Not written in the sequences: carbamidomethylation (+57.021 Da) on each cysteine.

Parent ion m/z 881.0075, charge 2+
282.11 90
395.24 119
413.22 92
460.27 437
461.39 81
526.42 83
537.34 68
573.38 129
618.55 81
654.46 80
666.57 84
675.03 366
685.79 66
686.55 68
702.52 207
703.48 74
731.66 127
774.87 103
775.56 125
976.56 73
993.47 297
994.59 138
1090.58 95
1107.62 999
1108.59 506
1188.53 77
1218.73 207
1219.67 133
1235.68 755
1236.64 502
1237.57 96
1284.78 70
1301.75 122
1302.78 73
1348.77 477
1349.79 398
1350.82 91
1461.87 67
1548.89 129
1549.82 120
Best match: IVSILQNQYEISLIK
P(correct): 0.99
Chemical formula: C81H137N19O24
Calculated mass: 1760.0084 Da
Explained intensity: 92%
Cleavages seen: 9 of 14
Species: Mesomycoplasma hyopneumoniae
Precursor neutral mass: 1760.000 Da
Assigned peaks:
282.11 90 b3-H2O
395.24 119 b4-H2O
413.22 92 b4
460.27 437 y4
461.39 81 y4 isotope
526.42 83 b5
537.34 68 ?
573.38 129 y5
618.55 81 y10++
654.46 80 b6
666.57 84 ?
675.03 366 y11++
685.79 66 ?
686.55 68 ?
702.52 207 y6
703.48 74 y6 isotope
731.66 127 y12++
774.87 103 y13++
775.56 125 ?
976.56 73 y8-NH3
993.47 297 y8
994.59 138 y8 isotope
1090.58 95 y9-NH3
1107.62 999 y9
1108.59 506 y9 isotope
1188.53 77 b10
1218.73 207 y10-NH3
1219.67 133 y10-NH3 isotope
1235.68 755 y10
1236.64 502 y10 isotope
1237.57 96 ?
1284.78 70 b11-NH3
1301.75 122 b11
1302.78 73 b11 isotope
1348.77 477 y11
1349.79 398 y11 isotope
1350.82 91 ?
1461.87 67 y12
1548.89 129 y13
1549.82 120 y13 isotope

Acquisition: The study's record names Mesomycoplasma hyopneumoniae 232 and Mycoplasma feriruminatoris. The peptides result from digestion with trypsin. Instrument = LTQ Orbitrap Velos; fragmentation = CID. Fragment m/z values are accurate only to about 0.5.